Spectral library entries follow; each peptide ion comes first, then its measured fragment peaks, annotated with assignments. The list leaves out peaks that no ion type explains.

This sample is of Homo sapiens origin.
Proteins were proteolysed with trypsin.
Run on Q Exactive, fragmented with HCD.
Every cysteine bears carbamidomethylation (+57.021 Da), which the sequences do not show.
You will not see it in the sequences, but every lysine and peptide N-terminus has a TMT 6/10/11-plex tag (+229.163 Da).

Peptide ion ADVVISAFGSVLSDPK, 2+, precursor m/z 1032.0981
(120.081, 5)[imm. F] (230.171, 39)[intact tag] (273.213, 3)[a1] (301.209, 5)[b1] (376.277, 18)[y1]
(416.236, 26)[b2] (473.330, 100)[y2] (487.309, 4)[a3] (515.304, 20)[b3] (586.378, 3)[a4]
(588.357, 3)[y3] (614.373, 26)[b4] (675.391, 3)[y4] (727.455, 16)[b5] (788.478, 3)[y5]
(796.479, 4)[b6-H2O] (814.491, 8)[b6] (867.517, 5)[b7-H2O] (885.534, 7)[b7] (1089.625, 4)[b9]
(1176.645, 3)[b10] (1257.706, 3)[b11-H2O] (1590.861, 6)[b14]
Match confidence: secure, 99%

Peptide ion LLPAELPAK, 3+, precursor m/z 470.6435
(102.055, 24)[imm. E] (141.102, 15)[int(PA-CO)] (169.097, 11)[int(PA)] (230.170, 64)[intact tag] (272.686, 29)[y3++]
(298.140, 5)[int(PAE)] (315.259, 20)[a1] (343.254, 60)[b1] (376.276, 78)[y1] (411.224, 2)[int(LPAE)]
(428.343, 9)[a2] (447.313, 76)[y2] (456.339, 100)[b2] (544.366, 87)[y3] (553.392, 5)[b3]
(596.437, 9)[a4] (624.429, 44)[b4] (657.446, 2)[y4] (725.478, 23)[a5] (753.471, 54)[b5]
Match confidence: secure, 99%